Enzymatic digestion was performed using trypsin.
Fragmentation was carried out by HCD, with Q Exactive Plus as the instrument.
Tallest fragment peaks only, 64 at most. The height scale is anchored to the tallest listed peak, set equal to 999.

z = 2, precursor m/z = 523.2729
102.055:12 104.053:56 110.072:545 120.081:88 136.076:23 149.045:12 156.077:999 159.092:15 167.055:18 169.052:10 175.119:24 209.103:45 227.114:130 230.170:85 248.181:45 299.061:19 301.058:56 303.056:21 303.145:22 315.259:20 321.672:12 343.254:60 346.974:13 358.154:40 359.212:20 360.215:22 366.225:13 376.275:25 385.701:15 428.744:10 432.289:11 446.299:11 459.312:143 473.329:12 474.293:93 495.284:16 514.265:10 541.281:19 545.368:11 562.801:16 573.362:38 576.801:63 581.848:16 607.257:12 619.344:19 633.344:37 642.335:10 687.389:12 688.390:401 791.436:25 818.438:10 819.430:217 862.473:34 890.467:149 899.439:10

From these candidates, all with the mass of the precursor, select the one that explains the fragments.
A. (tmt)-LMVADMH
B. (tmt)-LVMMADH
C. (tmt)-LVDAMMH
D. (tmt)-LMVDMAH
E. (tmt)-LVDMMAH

D fits best. b and y ions matched to peaks: 5 for A, 4 for B, 3 for C, 9 for D and 7 for E.

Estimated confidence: near certain
Fragment ions:
m/z 156.077: y1
m/z 227.114: y2
m/z 358.154: y3
m/z 343.254: b1
m/z 474.293: b2
m/z 573.362: b3
m/z 688.390: b4
m/z 819.430: b5
m/z 890.467: b6
m/z 209.103: y2-H2O
m/z 315.259: a1
m/z 446.299: a2
m/z 545.368: a3
m/z 791.436: a5
m/z 862.473: a6
m/z 514.265: prec-H2O²⁺
m/z 104.053: Imm-M
m/z 110.072: Imm-H
m/z 230.170: cleaved tag